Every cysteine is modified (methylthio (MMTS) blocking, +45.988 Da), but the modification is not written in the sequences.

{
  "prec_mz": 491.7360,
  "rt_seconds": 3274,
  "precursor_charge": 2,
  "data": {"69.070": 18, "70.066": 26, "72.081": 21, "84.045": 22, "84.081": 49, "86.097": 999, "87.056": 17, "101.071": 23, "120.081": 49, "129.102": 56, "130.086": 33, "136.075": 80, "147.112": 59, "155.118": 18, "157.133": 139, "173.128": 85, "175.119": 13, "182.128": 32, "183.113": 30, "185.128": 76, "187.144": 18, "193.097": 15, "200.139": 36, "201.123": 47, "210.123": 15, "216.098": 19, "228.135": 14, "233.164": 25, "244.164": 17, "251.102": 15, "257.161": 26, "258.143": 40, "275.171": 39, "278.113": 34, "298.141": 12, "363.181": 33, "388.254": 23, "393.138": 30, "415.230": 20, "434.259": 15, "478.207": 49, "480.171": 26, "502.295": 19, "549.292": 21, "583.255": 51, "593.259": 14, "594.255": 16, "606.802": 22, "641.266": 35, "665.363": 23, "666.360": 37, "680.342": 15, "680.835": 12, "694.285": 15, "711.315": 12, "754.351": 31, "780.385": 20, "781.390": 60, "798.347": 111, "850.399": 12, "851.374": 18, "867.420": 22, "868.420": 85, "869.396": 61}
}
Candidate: LASQCSSIK, 90%
Modifications: only the fixed ones
Monoisotopic mass: 981.4623 Da
Matched intensity: 60%
Bond coverage: 5 of 8
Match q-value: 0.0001
Measured neutral mass: 981.457 Da
Order taken from the database: L1-A2, S6-I8
Peak labels:
86.097 → L/I immonium
157.133 → a2
798.347 → y7
173.128 → int(SI-CO)
185.128 → b2
147.112 → y1
129.102 → y1-H2O
583.255 → y5
84.081 → K-NH3 immonium
201.123 → int(SI)
130.086 → y1-NH3
183.113 → int(SI-H2O)
101.071 → Q immonium
84.045 → Q-NH3 immonium
216.098 → int(SQ)
851.374 → y8-H2O
244.164 → a3
434.259 → y4
694.285 → y6-NH3
711.315 → y6

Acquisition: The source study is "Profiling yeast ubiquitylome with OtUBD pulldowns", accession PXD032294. Sample from Saccharomyces cerevisiae. Experimental condition: material: whole cell lysate, affinity pulldown eluate; medium: YPD; time: mid-exponential phase. Enzymatic digestion was performed using trypsin. Measurements were performed with Q Exactive as the instrument.